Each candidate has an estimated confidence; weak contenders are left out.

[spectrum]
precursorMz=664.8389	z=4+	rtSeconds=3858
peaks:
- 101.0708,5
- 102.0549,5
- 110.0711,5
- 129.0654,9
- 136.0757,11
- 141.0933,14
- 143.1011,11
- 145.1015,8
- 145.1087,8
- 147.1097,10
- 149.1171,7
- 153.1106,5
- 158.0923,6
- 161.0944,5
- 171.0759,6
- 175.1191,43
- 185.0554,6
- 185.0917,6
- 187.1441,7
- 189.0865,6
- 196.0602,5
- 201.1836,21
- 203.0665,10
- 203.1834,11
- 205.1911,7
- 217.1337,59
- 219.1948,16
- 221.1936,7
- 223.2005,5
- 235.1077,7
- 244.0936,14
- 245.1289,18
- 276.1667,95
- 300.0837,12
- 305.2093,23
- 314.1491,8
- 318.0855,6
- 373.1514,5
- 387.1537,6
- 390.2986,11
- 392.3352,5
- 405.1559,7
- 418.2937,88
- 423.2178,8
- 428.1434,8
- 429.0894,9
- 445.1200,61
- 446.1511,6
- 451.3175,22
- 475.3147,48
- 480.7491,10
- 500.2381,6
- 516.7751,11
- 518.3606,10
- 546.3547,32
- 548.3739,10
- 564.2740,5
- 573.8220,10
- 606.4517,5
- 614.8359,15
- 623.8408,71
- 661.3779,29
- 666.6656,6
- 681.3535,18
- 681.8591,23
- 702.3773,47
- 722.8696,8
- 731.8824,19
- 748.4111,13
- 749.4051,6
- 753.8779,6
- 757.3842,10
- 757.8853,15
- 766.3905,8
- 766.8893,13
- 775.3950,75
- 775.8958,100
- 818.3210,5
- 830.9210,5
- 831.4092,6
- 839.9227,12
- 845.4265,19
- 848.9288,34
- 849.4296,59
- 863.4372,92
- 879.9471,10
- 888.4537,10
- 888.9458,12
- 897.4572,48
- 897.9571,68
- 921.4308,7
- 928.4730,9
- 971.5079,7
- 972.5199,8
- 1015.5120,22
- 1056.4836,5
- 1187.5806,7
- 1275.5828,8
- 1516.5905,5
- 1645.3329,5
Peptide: [iTRAQ8plex]-LGADSDPFSTDTLSSRPLSETR
How sure: 0.99
Formula: C105[13C]7H182N31[15N]O42
Precursor mass error: -1.1 ppm
Intensity explained: 73%
Bond coverage: 15 of 21
Protein: Ankyrin repeat and IBR domain-containing protein 1 (Ankib1, D4A731)
Residues: 926-947
Neutral mass: 2655.326 Da
Order not shown by the fragments: T12-L13, S14-R16, P17-E20
Assignments:
| m/z | ion |
|---|---|
| 175.12 | y(1) +R |
| 276.17 | y(2) +T |
| 702.38 | y(6) |
| 516.78 | y(9)++ +SSR |
| 623.84 | y(11)++ +TL |
| 681.35 | y(12)++ +D |
| 731.88 | y(13)++ +T |
| 775.40 | y(14)++ +S |
| 848.93 | y(15)++ +F |
| 897.46 | y(16)++ +P |
| 418.29 | b(1) +[iTRAQ8plex]-L |
| 475.31 | b(2) +G |
| 546.35 | b(3) +A |
| 661.38 | b(4) +D |
| 748.41 | b(5) +S |
| 863.44 | b(6) +D |
| 158.09 | y(1)-NH3 |
| 1015.51 | y(9)-NH3 |
| 614.84 | y(11)-H2O++ |
| 722.87 | y(13)-H2O++ |
| 766.39 | y(14)-H2O++ |
| 766.89 | y(14)-NH3++ |
| 839.92 | y(15)-H2O++ |
| 888.45 | y(16)-H2O++ |
| 888.95 | y(16)-NH3++ |
| 845.43 | b(6)-H2O |
| 390.30 | a(1) |
| 518.36 | a(3) |
| 101.07 | int. GA-CO |
| 129.07 | int. GA |
| 161.09 | int. ST-CO |
| 171.08 | int. ST-H2O |
| 185.06 | int. DS-H2O |
| 189.09 | int. ST |
| 203.07 | int. DS |
| 217.13 | int. PF-CO |
| 235.11 | int. FS |
| 244.09 | int. GAD |
| 245.13 | int. PF |
| 405.16 | int. STDT |
| 102.05 | immonium E |
| 305.21 | intact tag |
| 681.86 | y(12)++ isotope |
| 749.41 | b(5) isotope |
| 775.90 | y(14)++ isotope |
| 849.43 | y(15)++ isotope |
| 897.96 | y(16)++ isotope |

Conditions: organism=Rattus rattus. Digested with trypsin. The peptide ions were fragmented by HCD; the mass spectrometer was LTQ Orbitrap Velos.